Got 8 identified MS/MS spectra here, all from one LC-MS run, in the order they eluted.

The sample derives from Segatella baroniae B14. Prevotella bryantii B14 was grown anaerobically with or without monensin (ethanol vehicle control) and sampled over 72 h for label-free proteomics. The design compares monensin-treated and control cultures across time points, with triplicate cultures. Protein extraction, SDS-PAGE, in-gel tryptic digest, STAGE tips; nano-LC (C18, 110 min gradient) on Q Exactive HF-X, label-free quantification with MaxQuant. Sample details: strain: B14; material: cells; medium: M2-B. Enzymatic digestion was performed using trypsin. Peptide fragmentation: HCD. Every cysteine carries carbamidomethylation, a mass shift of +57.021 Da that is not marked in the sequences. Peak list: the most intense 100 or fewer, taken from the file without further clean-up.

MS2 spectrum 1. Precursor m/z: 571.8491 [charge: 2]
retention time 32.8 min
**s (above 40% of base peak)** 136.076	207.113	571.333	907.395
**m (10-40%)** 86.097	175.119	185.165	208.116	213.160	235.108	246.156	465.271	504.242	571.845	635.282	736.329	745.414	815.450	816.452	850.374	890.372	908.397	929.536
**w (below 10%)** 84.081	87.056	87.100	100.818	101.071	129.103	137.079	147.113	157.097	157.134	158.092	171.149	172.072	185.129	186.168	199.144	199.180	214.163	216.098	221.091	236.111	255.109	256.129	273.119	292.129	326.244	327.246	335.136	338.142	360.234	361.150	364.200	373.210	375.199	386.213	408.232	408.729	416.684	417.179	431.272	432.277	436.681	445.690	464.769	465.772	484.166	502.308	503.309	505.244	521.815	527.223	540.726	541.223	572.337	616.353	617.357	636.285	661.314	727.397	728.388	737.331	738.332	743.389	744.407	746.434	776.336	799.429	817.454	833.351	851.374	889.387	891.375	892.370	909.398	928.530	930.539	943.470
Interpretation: VLLAQNAAGKR via the M+2 peak, probability 99%
Bonds covered: 8 of 10
Protein: ThiJ/PfpI family protein (thiJ, D8DTD7)
Protein's organism: Segatella baroniae
Order not shown by the fragments: V1-L2, G9-K10
Peaks accounted for:
y1: 175.119
y3: 360.234
y4: 431.272
y5: 502.308
y6: 616.353
y7: 744.407
y8: 815.450
y8++: 408.232
y9: 928.530
y9++: 464.769
b2: 213.160
b3: 326.244
y1-NH3: 158.092
y7-NH3++: 364.200
a2: 185.165
immonium K-NH3: 84.081
immonium L/I: 86.097
immonium N: 87.056
immonium Q: 101.071
immonium L/I M+1: 87.100
a2 M+1: 186.168
b2 M+1: 214.163
y9++ M+1: 465.271
y9++ M+2: 465.772
y5 M+1: 503.309
y6 M+1: 617.357
y7 M+1: 745.414
y8 M+1: 816.452
y8 M+2: 817.454
y9 M+1: 929.536
y9 M+2: 930.539

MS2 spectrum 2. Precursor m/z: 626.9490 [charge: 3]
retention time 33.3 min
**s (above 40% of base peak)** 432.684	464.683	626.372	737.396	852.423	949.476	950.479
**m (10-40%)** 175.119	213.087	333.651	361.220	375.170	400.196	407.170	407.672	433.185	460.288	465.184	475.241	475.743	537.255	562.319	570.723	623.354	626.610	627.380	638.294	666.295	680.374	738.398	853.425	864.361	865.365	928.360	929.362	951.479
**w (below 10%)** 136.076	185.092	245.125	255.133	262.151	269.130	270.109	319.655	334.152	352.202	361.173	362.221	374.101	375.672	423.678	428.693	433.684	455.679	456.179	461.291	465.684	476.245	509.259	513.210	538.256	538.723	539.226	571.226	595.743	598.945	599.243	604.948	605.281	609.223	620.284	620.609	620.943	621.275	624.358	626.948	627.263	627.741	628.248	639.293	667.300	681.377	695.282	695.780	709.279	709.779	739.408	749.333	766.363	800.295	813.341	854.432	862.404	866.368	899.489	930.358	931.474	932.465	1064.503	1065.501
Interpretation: GADRHEM(ox)DPDGGYVVSR via the M+2 peak, probability 99%
Bonds covered: 13 of 16
Protein: Beta-galactosidase (PBR_1723, D8DW02)
Protein's organism: Segatella baroniae
Order not shown by the fragments: G1-R4
Peaks accounted for:
y1: 175.119
y2: 262.151
y3: 361.220
y4: 460.288
y5: 623.354
y6: 680.374
y7: 737.396
y8: 852.423
y9: 949.476
y9++: 475.241
y10: 1064.503
b4: 400.196
b5: 537.255
b5++: 269.130
b6: 666.295
b6++: 333.651
b7++: 407.170
b8: 928.360
b8++: 464.683
b9++: 513.210
b10++: 570.723
b13++: 709.279
y2-NH3: 245.125
y9-H2O: 931.474
b7-CH4SO: 749.333
b8-CH4SO: 864.361
b8-H2O++: 455.679
a5: 509.259
prec-CH4SO+++: 604.948
prec-NH3+++: 620.609
DP-CO internal: 185.092
DP internal: 213.087
PDG internal: 270.109
immonium Y: 136.076
b6++ M+1: 334.152
y3 M+1: 362.221
b7++ M+1: 407.672
b8-H2O++ M+1: 456.179
y4 M+1: 461.291
b8++ M+1: 465.184
b8++ M+2: 465.684
y9++ M+1: 475.743
y9++ M+2: 476.245
b5 M+1: 538.256
b10++ M+1: 571.226
prec-CH4SO+++ M+1: 605.281
prec-NH3+++ M+1: 620.943
prec-NH3+++ M+2: 621.275
y5 M+1: 624.358
b6 M+1: 667.300
y6 M+1: 681.377
b13++ M+1: 709.779
y7 M+1: 738.398
y7 M+2: 739.408
y8 M+1: 853.425
y8 M+2: 854.432
b8-CH4SO M+1: 865.365
b8-CH4SO M+2: 866.368
b8 M+1: 929.362
b8 M+2: 930.358
y9 M+1: 950.479
y9 M+2: 951.479
y10 M+1: 1065.501

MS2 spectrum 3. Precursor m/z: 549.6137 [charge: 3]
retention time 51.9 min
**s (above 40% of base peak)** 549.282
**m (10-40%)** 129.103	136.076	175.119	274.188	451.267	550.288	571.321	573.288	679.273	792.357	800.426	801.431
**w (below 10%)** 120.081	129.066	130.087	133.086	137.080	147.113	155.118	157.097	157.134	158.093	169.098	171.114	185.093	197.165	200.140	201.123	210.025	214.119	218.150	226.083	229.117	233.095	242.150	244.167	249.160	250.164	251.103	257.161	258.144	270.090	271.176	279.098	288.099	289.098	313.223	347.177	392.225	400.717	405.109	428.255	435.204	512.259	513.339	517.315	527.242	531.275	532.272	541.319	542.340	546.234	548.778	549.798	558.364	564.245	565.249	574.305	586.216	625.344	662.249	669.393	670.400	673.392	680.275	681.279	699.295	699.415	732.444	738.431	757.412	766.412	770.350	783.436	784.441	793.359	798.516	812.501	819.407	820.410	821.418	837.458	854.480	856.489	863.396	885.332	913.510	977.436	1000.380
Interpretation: KIADLQNALDECQK via the M+1 peak, probability 99%
Bonds covered: 9 of 13
Protein: Putative immunoreactive 43 kDa antigen PG32 (PBR_2501, D8DZE1)
Protein's organism: Segatella baroniae
Order not shown by the fragments: K1-A3, L5-Q6, C12-Q13
Peaks accounted for:
y1: 147.113
y3: 435.204
y4: 564.245
y5: 679.273
y6: 792.357
y7: 863.396
y8: 977.436
b3: 313.223
b4: 428.255
b6: 669.393
b7: 783.436
b7++: 392.225
b8: 854.480
y1-H2O: 129.103
y1-NH3: 130.087
y2-H2O: 257.161
y2-NH3: 258.144
y4-H2O: 546.234
y5-NH3: 662.249
b7-NH3: 766.412
prec+++: 549.282
DEC internal: 405.109
y4 M+1: 565.249
b6 M+1: 670.400
y5 M+1: 680.275
y5 M+2: 681.279
b7 M+1: 784.441
y6 M+1: 793.359

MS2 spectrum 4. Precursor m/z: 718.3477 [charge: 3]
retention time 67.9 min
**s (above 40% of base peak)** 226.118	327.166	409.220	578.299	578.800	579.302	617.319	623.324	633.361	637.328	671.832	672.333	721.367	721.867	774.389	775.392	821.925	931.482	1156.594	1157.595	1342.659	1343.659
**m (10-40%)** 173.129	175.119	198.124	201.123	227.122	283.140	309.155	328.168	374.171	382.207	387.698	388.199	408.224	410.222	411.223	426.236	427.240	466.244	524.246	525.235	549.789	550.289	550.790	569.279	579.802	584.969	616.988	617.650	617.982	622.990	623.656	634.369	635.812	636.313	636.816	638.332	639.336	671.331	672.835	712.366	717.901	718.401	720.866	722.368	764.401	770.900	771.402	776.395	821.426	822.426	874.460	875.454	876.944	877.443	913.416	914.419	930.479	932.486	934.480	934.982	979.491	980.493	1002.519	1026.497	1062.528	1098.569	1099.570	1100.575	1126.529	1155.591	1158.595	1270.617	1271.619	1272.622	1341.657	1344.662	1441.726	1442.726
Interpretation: FGHLNSQEIM(ox)SQMPEFIK via the M+1 peak, probability 90%
Bonds covered: 6 of 17
Protein: Cationic outer membrane protein OmpH (ompH_1, D8DT44)
Protein's organism: Segatella baroniae
Order not shown by the fragments: F1-N5, S6-E8, S11-Q12, P14-K18
Peaks accounted for:
y5: 633.361
y6: 764.401
y8: 979.491
y9: 1126.529
b5: 569.279
b8: 913.416
b9: 1026.497
y9-CH4SO: 1062.528
y5 M+1: 634.369
b8 M+1: 914.419
y8 M+1: 980.493

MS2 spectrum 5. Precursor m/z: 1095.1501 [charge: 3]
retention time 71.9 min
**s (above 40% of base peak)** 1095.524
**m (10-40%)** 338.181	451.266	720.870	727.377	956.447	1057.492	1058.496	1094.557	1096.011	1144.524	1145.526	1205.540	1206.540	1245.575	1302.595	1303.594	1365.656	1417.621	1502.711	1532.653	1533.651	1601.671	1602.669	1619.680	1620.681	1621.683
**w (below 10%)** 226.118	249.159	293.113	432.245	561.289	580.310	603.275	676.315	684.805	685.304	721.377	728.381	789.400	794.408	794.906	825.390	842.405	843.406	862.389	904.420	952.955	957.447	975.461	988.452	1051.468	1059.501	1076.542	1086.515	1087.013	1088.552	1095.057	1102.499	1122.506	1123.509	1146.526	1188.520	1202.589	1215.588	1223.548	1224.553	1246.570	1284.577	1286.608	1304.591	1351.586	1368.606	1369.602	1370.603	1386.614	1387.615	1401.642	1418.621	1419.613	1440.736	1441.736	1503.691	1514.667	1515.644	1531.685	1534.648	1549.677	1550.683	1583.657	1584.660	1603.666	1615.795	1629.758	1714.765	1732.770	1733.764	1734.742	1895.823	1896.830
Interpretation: VGSIDTGSYGNATYYISDDGTSTNDFEIYR via the M+2 peak, probability 99%
Bonds covered: 18 of 29
Protein: Putative lipoprotein (PBR_1847, D8DUU4)
Protein's organism: Segatella baroniae
Order not shown by the fragments: V1-N11, Y29-R30
Peaks accounted for:
y2: 338.181
y3: 451.266
y4: 580.310
y5: 727.377
y6: 842.405
y7: 956.447
y8: 1057.492
y9: 1144.524
y10: 1245.575
y11: 1302.595
y12: 1417.621
y13: 1532.653
y14: 1619.680
y15: 1732.770
y16: 1895.823
b11: 1051.468
b12: 1122.506
b13: 1223.548
b14: 1386.614
b15: 1549.677
y11-H2O: 1284.577
y14-H2O: 1601.671
y15-H2O: 1714.765
b3-H2O: 226.118
b9-H2O: 862.389
b13-H2O: 1205.540
b14-H2O: 1368.606
b14-NH3: 1369.602
y5 M+1: 728.381
y6 M+1: 843.406
y7 M+1: 957.447
y8 M+1: 1058.496
y8 M+2: 1059.501
b12 M+1: 1123.509
y9 M+1: 1145.526
y9 M+2: 1146.526
b13-H2O M+1: 1206.540
b13 M+1: 1224.553
y10 M+1: 1246.570
y11 M+1: 1303.594
y11 M+2: 1304.591
b14-NH3 M+1: 1370.603
b14 M+1: 1387.615
y12 M+1: 1418.621
y12 M+2: 1419.613
y13 M+1: 1533.651
y13 M+2: 1534.648
b15 M+1: 1550.683
y14-H2O M+1: 1602.669
y14-H2O M+2: 1603.666
y14 M+1: 1620.681
y14 M+2: 1621.683
y15 M+1: 1733.764
y16 M+1: 1896.830

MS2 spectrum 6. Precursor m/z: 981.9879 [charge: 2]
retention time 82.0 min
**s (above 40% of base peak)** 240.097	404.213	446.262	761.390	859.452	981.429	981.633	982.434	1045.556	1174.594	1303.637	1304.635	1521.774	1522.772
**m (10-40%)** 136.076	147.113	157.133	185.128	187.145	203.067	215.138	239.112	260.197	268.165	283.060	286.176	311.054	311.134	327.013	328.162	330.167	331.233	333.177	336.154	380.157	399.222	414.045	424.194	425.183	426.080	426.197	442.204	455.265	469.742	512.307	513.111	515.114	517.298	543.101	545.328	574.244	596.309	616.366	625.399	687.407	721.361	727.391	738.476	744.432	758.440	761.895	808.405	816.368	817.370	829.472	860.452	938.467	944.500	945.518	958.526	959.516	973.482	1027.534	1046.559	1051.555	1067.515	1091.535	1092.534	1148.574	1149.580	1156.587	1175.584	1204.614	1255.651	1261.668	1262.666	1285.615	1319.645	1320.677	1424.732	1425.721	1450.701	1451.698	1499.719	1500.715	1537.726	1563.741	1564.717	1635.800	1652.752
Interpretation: QQANPPFLSATSHIGTFF, probability 90%
Bonds covered: 6 of 17
Protein: Peptidase, M16 family (PBR_0432, D8DUF2)
Protein's organism: Segatella baroniae
Cleavage: one end was not made by the enzyme
Order not shown by the fragments: Q1-A3, P6-L8, S9-T11, H13-F18
Peaks accounted for:
y6: 721.361
y7: 808.405
y10: 1067.515
y13: 1424.732
y14: 1521.774
y14++: 761.390
b3: 328.162
b4: 442.204
b2-H2O: 239.112
b2-NH3: 240.097
b3-NH3: 311.134
b4-H2O: 424.194
prec-NH3++: 973.482
y14++ M+1: 761.895
y14 M+1: 1522.772

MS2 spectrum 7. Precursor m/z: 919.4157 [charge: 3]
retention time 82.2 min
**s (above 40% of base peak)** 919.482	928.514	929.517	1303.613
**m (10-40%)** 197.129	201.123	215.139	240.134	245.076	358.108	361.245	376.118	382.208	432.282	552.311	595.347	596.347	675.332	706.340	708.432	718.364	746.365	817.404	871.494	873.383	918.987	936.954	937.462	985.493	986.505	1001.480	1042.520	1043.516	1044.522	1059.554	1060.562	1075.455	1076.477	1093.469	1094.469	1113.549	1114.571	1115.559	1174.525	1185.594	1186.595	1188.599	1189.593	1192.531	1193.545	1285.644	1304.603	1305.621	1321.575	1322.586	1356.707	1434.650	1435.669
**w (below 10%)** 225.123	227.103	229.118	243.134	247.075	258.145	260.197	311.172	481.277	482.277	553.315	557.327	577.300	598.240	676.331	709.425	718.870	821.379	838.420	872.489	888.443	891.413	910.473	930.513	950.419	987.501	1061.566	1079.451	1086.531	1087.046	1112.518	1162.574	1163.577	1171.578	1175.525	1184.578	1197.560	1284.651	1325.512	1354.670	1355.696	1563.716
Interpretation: ELEDEKFSDVEMDEMGYIYATLK via the M+1 peak, probability 99%
Bonds covered: 15 of 22
Protein: Peptidase T (pepT, D8DUS1)
Protein's organism: Segatella baroniae
Order not shown by the fragments: E1-L2, E3-F7, S8-D9, L22-K23
Peaks accounted for:
y2: 260.197
y3: 361.245
y4: 432.282
y5: 595.347
y6: 708.432
y7: 871.494
y8: 928.514
y9: 1059.554
y10: 1188.599
y11: 1303.613
y12: 1434.650
y13: 1563.716
b2: 243.134
b7: 891.413
b9: 1093.469
b10: 1192.531
b11: 1321.575
y9-NH3: 1042.520
y10-NH3: 1171.578
b2-H2O: 225.123
b5-H2O: 598.240
b9-H2O: 1075.455
b10-H2O: 1174.525
a2: 215.139
VE-CO internal: 201.123
VE internal: 229.118
EK-H2O internal: 240.134
ED internal: 245.076
MD internal: 247.075
EK internal: 258.145
EMD-H2O internal: 358.108
EMD internal: 376.118
y5 M+1: 596.347
y8 M+1: 929.517
y8 M+2: 930.513
y9-NH3 M+1: 1043.516
y9-NH3 M+2: 1044.522
y9 M+1: 1060.562
y9 M+2: 1061.566
b9 M+1: 1094.469
b10-H2O M+1: 1175.525
y10 M+1: 1189.593
b10 M+1: 1193.545
b11 M+1: 1322.586

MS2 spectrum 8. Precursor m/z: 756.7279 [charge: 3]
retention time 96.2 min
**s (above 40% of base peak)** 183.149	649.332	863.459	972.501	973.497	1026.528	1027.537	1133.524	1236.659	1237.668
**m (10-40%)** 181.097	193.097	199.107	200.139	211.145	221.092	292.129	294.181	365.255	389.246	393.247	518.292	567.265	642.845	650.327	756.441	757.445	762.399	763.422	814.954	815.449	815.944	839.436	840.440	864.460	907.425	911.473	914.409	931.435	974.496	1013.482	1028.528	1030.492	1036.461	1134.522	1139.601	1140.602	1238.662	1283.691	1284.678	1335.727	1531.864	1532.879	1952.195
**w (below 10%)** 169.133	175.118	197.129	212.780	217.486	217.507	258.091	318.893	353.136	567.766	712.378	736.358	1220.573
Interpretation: GSMFNTPPVVPIYTLMETLR via the M+2 peak, probability 99%
Bonds covered: 11 of 19
Protein: Phosphoserine aminotransferase (serC, D8DWG2)
Protein's organism: Segatella baroniae
Order not shown by the fragments: G1-T6, P8-V9, T14-L15, T18-L19
Peaks accounted for:
y1: 175.118
y3: 389.246
y4: 518.292
y5: 649.332
y7: 863.459
y8: 1026.528
y9: 1139.601
y10: 1236.659
y11: 1335.727
y13: 1531.864
y14++: 814.954
b9: 931.435
b10: 1030.492
b3-H2O: 258.091
b9-NH3: 914.409
b10-NH3: 1013.482
PV-CO internal: 169.133
TP-H2O internal: 181.097
PI-CO internal: 183.149
PV internal: 197.129
TP internal: 199.107
PI internal: 211.145
PPV internal: 294.181
PPVV internal: 393.247
y14++ M+1: 815.449
y14++ M+2: 815.944
y7 M+1: 864.460
y8 M+1: 1027.537
y9 M+1: 1140.602
y10 M+1: 1237.668
y10 M+2: 1238.662
y13 M+1: 1532.879